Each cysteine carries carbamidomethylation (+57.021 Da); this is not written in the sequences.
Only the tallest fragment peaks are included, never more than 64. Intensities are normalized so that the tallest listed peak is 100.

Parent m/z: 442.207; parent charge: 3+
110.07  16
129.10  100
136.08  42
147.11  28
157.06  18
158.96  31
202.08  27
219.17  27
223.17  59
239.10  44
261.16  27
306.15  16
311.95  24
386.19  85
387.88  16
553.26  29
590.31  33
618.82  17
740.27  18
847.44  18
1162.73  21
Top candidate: SNEM(ox)EKSELNK, 99%
Elemental formula: C52H89N15O23S | Calculated monoisotopic mass: 1323.5976 Da | Intensity explained: 38% | Cleavages seen: 5 of 10 | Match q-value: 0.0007 | Measured neutral mass: 1323.599 Da | Order taken from the database: S1-N2, E3-M4, E5-K6, S7-L9
Peak assignments:
147.11  y1
261.16  y2
590.31  y5
847.44  y7
202.08  b2
129.10  y1-H2O
553.26  y9-H2O²⁺

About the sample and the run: The sample was taken from Flavobacterium johnsoniae. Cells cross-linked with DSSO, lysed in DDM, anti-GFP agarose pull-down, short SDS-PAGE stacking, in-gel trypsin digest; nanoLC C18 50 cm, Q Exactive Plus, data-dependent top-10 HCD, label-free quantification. Sample details: strain: CJ1827 (streptomycin-resistant derivative of ATCC 17061); material: cell lysate; medium: Casitone Yeast Extract (CYE); extract: anti-GFP co-immunoprecipitation after DSSO cross-linking. Digestion: trypsin. These spectra were measured on Q Exactive Plus. Peaks come from MaxQuant's processed lists, in which most multiply charged fragments are given as 1+.